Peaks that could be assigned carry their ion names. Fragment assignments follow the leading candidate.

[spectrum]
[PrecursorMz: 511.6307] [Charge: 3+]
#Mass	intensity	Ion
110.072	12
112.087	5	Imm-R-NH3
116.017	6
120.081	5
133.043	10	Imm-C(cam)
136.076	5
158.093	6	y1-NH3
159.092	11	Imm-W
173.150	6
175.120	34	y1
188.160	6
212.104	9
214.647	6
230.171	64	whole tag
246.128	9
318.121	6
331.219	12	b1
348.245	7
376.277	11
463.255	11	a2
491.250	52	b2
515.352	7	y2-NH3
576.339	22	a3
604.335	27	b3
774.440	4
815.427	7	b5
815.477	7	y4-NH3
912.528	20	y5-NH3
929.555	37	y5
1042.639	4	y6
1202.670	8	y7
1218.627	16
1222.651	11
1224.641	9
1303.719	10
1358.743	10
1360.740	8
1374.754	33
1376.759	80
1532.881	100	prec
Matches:
1) [TMT6plex]-TC[Carbamidomethyl]IPNWK[TMT6plex]R: near certain
PTMs: a TMT 6/10/11-plex tag on the N-terminus, carbamidomethylation on C2 and a TMT 6/10/11-plex tag on K7
Elemental formula: C63[13C]8H115N17[15N]2O16S
Error: +0.2 ppm
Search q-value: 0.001
Observed mass: 1531.870 Da

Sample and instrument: Organism of origin: Homo sapiens. Sample conditions: strain: iPSC line with NKX2-1 GFP and SFTPC tdTomato reporters; material: iPSC-derived alveolar epithelial type 2 cells; genotype: doxycycline-inducible KRAS G12D in AAVS1; extract: whole proteome; tmt mix: doxycycline vs vehicle. Proteins were subjected to digestion with trypsin. Acquired on Q Exactive HF-X. These are deconvoluted peaks, so an ion of higher charge, the precursor included, can appear at its 1+ m/z.